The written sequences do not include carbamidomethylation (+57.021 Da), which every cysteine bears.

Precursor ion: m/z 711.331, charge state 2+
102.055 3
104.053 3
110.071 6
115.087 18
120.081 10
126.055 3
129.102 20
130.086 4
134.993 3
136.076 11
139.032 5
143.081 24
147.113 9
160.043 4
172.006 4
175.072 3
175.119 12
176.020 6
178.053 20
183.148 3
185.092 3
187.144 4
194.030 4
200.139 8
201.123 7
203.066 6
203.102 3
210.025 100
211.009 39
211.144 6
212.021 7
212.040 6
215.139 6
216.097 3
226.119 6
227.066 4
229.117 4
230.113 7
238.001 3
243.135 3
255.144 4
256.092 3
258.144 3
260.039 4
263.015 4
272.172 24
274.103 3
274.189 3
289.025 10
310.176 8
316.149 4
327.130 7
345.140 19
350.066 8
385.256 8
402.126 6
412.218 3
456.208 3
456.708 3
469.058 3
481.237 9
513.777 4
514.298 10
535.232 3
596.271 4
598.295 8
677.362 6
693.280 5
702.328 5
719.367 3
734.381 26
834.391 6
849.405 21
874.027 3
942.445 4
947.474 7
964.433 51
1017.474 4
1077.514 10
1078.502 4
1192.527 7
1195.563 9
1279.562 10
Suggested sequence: AASDIDDGYELPR (confidence 99%)
Mods: none; Theoretical neutral mass: 1420.6470 Da; Intensity explained: 38%; Bond coverage: 11 of 12; Precursor neutral mass: 1420.647 Da; Order taken from the database: none
Assigned peaks: 175.119 is y1, 272.172 is y2, 385.256 is y3, 514.298 is y4, 677.362 is y5, 734.381 is y6, 849.405 is y7, 964.433 is y8, 1077.514 is y9, 1279.562 is y11, 143.081 is b2, 230.113 is b3, 345.140 is b4, 255.144 is y2-NH3, 327.130 is b4-H2O, 115.087 is a2, 702.328 is precursor-H2O++, 256.092 is int. ASD-H2O, 274.103 is int. ASD, 316.149 is int. SDI, 102.055 is imm. E, 136.076 is imm. Y

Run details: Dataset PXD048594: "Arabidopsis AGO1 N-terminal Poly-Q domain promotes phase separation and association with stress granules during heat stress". Taxon: Arabidopsis thaliana. Sample details: material: seedlings, GFP immunoprecipitate. The digestion used trypsin. Instrument used: Q Exactive Plus.